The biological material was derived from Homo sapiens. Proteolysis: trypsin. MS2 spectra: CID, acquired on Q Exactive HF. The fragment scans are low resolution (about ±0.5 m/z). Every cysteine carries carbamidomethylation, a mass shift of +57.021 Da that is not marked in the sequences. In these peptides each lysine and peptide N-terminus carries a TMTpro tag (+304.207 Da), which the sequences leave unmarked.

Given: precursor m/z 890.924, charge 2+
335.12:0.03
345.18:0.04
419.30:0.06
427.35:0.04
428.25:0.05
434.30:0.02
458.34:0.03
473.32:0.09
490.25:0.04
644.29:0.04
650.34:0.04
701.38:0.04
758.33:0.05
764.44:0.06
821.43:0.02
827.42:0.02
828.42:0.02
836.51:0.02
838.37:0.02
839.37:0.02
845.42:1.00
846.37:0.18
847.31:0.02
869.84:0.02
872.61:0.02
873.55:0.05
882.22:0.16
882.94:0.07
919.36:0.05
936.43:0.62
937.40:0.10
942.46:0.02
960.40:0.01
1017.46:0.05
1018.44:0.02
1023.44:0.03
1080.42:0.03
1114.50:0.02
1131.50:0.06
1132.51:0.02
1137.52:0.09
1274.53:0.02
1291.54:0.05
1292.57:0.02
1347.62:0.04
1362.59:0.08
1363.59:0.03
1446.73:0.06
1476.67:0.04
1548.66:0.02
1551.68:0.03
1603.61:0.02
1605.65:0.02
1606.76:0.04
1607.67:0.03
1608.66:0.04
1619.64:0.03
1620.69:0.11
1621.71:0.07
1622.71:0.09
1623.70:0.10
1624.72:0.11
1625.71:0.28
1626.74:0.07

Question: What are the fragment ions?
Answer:
y2	335.12
y3	434.30
y5	644.29
y6	701.38
y7	758.33
y8	845.42
y10	1017.46
y11	1131.50
y12	1291.54
y13	1362.59
b1	419.30
b2	490.25
b3	650.34
b4	764.44
b5	821.43
b6	936.43
b7	1023.44
b8	1080.42
b9	1137.52
b11	1347.62
b12	1446.73
b13	1606.76
y8-H2O	827.42
y8-NH3	828.42
y9-H2O	942.46
y12-NH3	1274.53
b2-NH3	473.32
b6-NH3	919.36
p-H2O++	882.22
y8 M+1	846.37
b6 M+1	937.40
y10 M+1	1018.44
y11 M+1	1132.51
y12 M+1	1292.57
y13 M+1	1363.59
b13 M+1	1607.67

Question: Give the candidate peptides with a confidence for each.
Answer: NACNGDSGGPLVCR (99%)

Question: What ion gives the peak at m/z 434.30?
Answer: The peak at m/z 434.30 comes from y3, that is, the last 3 residues (VCR), charge 1+.

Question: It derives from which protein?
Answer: Kallikrein-7 (KLK7, P49862), residues 199 to 212.

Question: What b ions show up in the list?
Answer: b1, b2, b3, b4, b5, b6, b7, b8, b9, b11, b12 and b13.

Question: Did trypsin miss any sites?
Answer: No, none.